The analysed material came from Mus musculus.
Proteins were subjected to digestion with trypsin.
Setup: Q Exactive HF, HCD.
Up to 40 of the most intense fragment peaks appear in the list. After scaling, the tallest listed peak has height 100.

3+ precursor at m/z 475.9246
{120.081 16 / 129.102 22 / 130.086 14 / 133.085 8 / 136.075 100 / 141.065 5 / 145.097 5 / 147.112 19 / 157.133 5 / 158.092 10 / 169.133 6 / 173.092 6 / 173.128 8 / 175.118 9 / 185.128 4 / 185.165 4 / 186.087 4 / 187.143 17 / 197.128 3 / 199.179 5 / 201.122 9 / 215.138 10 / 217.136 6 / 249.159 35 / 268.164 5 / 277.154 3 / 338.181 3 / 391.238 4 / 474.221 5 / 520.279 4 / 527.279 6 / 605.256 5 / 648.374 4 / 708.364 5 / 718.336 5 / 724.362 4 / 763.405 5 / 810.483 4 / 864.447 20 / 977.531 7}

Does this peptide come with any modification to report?
No reportable modification.

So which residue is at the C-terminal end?
K (lysine).

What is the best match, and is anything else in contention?
#1 YIATITDKEMLK	99%

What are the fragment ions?
y1-H2O 129.102
y1-NH3 130.086
immonium Y 136.075
internal-AT-CO 145.097
y1 147.112
internal-IA-CO 157.133
internal-AT 173.092
internal-IA 185.128
internal-TI-CO 187.143
internal-TI-H2O 197.128
internal-TI 215.138
a2 249.159
b2 277.154
y3 391.238
internal-TDKE 474.221
y4 520.279
y5 648.374
y6 763.405
y7 864.447
y8 977.531

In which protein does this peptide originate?
Ankyrin repeat domain-containing protein 17 (Ankrd17, Q99NH0), residues 1417 to 1428.

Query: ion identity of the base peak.
The peak at m/z 136.075 is assigned to immonium Y, which represents the immonium ion of tyrosine.